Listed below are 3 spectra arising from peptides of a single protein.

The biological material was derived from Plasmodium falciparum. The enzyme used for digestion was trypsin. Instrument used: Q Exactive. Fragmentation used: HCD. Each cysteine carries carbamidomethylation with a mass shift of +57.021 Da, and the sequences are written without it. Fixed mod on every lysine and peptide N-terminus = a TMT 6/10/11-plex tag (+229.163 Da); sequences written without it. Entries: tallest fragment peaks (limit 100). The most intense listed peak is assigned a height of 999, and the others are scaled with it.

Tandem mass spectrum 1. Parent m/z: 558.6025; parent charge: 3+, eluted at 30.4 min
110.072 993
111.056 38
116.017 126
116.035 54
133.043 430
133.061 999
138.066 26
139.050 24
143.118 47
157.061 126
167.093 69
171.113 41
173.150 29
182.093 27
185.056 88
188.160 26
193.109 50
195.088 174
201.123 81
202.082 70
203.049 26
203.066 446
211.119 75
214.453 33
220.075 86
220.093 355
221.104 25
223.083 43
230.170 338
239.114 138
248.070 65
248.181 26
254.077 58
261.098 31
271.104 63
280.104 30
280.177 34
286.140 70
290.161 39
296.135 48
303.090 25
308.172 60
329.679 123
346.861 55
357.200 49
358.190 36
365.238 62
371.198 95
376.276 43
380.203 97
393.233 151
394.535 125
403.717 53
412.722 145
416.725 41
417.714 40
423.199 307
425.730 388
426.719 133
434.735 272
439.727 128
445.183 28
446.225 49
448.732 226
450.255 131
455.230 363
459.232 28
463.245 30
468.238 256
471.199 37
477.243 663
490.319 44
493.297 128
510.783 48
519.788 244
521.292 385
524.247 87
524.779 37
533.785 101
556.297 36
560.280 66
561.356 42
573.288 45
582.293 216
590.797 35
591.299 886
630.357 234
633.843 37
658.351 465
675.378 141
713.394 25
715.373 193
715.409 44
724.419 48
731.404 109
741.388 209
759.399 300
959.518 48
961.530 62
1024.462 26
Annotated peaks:
* 133.061 = y(1)
* 220.093 = y(2)
* 393.233 = b(1)
* 450.255 = b(2)
* 521.292 = b(3)
* 658.351 = b(4)
* 329.679 = b(4)^2
* 759.399 = b(5)
* 380.203 = b(5)^2
* 448.732 = b(6)^2
* 477.243 = b(7)^2
* 533.785 = b(8)^2
* 591.299 = b(9)^2
* 116.035 = y(1)-NH3
* 202.082 = y(2)-H2O
* 203.066 = y(2)-NH3
* 741.388 = b(5)-H2O
* 371.198 = b(5)-H2O^2
* 439.727 = b(6)-H2O^2
* 468.238 = b(7)-H2O^2
* 524.779 = b(8)-H2O^2
* 582.293 = b(9)-H2O^2
* 365.238 = a(1)
* 493.297 = a(3)
* 630.357 = a(4)
* 731.404 = a(5)
* 143.118 = int GI-CO
* 167.093 = int HG-CO
* 171.113 = int GI
* 195.088 = int HG
* 211.119 = int HT-CO
* 220.075 = int CS-CO
* 221.104 = int HT-H2O
* 239.114 = int HT
* 248.070 = int CS
* 286.140 = int GID
* 296.135 = int THG
* 308.172 = int HGI
* 423.199 = int HGID
* 110.072 = immonium H
* 133.043 = immonium C(cam)
* 230.170 = intact tag
Candidate sequences:
  YGAHTHGIDICSN (very high)

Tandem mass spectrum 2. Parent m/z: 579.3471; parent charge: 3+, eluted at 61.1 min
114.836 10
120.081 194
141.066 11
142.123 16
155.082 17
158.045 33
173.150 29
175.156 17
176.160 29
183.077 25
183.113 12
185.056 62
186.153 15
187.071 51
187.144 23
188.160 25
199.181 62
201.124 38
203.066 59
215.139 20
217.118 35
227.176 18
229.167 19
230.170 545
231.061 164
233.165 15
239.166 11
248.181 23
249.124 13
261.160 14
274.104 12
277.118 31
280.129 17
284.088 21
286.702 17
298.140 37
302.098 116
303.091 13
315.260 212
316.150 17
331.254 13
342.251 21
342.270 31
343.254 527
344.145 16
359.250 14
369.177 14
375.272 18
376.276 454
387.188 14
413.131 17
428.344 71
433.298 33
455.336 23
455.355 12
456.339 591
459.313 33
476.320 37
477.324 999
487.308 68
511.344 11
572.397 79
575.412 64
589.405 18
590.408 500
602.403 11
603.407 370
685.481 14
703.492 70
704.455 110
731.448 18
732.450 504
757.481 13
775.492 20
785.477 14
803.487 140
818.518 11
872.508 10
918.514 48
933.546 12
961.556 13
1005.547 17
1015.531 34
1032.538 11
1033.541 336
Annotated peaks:
* 376.276 = y(1)
* 477.324 = y(2)
* 239.166 = y(2)^2
* 590.408 = y(3)
* 703.492 = y(4)
* 818.518 = y(5)
* 933.546 = y(6)
* 343.254 = b(1)
* 456.339 = b(2)
* 603.407 = b(3)
* 732.450 = b(4)
* 803.487 = b(5)
* 918.514 = b(6)
* 1033.541 = b(7)
* 359.250 = y(1)-NH3
* 459.313 = y(2)-H2O
* 572.397 = y(3)-H2O
* 286.702 = y(3)-H2O^2
* 685.481 = y(4)-H2O
* 785.477 = b(5)-H2O
* 1015.531 = b(7)-H2O
* 315.260 = a(1)
* 428.344 = a(2)
* 575.412 = a(3)
* 704.455 = a(4)
* 775.492 = a(5)
* 1005.547 = a(7)
* 187.071 = int AN[Deamidated]
* 187.144 = int LT-CO
* 199.181 = int IL-CO
* 203.066 = int N[Deamidated]D-CO
* 215.139 = int LT
* 227.176 = int IL
* 231.061 = int N[Deamidated]D
* 233.165 = int IF-CO
* 249.124 = int FE-CO
* 261.160 = int IF
* 277.118 = int FE
* 302.098 = int AN[Deamidated]D
* 344.145 = int N[Deamidated]DI
* 120.081 = immonium F
* 230.170 = intact tag
Candidate sequences:
  IIFEAN[Deamidated]DILTK (very high)

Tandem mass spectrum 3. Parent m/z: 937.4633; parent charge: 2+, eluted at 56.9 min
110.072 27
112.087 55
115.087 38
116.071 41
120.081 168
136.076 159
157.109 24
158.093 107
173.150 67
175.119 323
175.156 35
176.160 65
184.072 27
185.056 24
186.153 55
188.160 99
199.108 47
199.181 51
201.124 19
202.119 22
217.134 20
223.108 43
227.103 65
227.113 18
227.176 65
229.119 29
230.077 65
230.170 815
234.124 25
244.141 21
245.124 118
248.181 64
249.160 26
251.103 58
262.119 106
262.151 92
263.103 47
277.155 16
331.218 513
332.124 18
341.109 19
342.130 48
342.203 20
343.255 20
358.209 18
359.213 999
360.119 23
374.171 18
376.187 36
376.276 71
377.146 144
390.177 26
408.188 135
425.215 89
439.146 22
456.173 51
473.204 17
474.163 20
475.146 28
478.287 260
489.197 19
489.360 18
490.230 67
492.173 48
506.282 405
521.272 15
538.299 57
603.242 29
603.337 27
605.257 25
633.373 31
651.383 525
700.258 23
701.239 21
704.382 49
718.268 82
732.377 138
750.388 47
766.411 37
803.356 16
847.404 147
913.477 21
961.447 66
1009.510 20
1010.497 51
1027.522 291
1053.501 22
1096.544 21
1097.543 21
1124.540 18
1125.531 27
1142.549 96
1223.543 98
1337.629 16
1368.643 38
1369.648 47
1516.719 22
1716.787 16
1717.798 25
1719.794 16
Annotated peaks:
* 175.119 = y(1)
* 262.151 = y(2)
* 425.215 = y(3)
* 538.299 = y(4)
* 651.383 = y(5)
* 766.411 = y(6)
* 913.477 = y(7)
* 1027.522 = y(8)
* 1142.549 = y(9)
* 1368.643 = y(11)
* 359.213 = b(1)
* 506.282 = b(2)
* 603.337 = b(3)
* 732.377 = b(4)
* 847.404 = b(5)
* 961.447 = b(6)
* 1223.543 = b(8)
* 157.109 = y(1)-H2O
* 158.093 = y(1)-NH3
* 244.141 = y(2)-H2O
* 245.124 = y(2)-NH3
* 408.188 = y(3)-NH3
* 521.272 = y(4)-NH3
* 633.373 = y(5)-H2O
* 1009.510 = y(8)-H2O
* 1010.497 = y(8)-NH3
* 1124.540 = y(9)-H2O
* 1125.531 = y(9)-NH3
* 331.218 = a(1)
* 478.287 = a(2)
* 704.382 = a(4)
* 199.108 = int PE-CO
* 199.181 = int LI-CO
* 201.124 = int DL-CO
* 223.108 = int YS-CO
* 227.103 = int PE
* 227.176 = int LI
* 229.119 = int DL
* 230.077 = int N[Deamidated]N
* 234.124 = int NF-CO
* 249.160 = int IY-CO
* 251.103 = int YS
* 262.119 = int NF
* 263.103 = int FD
* 277.155 = int IY
* 342.130 = int PEN[Deamidated]
* 342.203 = int DLI
* 374.171 = int FPE
* 376.187 = int FDL
* 377.146 = int N[Deamidated]NF
* 456.173 = int PEN[Deamidated]N
* 489.197 = int FPEN[Deamidated]
* 490.230 = int NFDL
* 492.173 = int N[Deamidated]NFD
* 603.242 = int PEN[Deamidated]NF
* 718.268 = int PEN[Deamidated]NFD
* 112.087 = immonium R-NH3
* 120.081 = immonium F
* 136.076 = immonium Y
* 230.170 = intact tag
* 1369.648 = y(11) isotope
Candidate sequences:
  EFPEN[Deamidated]NFDLIYSR (very high)

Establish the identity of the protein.
Phosphoethanolamine N-methyltransferase (PMT, Q8IDQ9).

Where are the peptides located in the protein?
YGAHTHGIDICSN (77-89), IIFEANDILTK (104-114), EFPENNFDLIYSR (115-127).

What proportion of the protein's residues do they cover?
14% of the sequence (37 out of 266 residues).